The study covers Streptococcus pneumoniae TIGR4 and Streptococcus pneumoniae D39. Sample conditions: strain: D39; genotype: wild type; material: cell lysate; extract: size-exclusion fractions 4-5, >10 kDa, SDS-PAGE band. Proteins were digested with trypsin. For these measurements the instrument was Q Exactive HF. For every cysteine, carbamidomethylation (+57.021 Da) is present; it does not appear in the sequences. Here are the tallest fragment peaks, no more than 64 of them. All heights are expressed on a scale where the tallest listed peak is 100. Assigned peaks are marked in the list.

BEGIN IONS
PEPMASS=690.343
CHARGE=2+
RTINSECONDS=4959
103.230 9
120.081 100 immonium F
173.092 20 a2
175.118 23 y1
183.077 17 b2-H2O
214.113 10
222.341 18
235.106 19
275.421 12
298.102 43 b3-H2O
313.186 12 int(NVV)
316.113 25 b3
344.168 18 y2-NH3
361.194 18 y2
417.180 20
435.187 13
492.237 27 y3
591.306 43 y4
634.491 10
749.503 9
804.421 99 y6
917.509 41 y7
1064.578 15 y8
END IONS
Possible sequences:
- EADFINVVMWR - 99%
PTMs: none
Chemical formula: C63H94N16O17S
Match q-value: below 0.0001
Protein match: Single-stranded DNA-binding protein (ssb, P66854)
Position in protein: 45-55
Organism: Streptococcus pneumoniae
Neutral mass: 1378.671 Da
Stretches of unproven order: E1-D3, N6-V7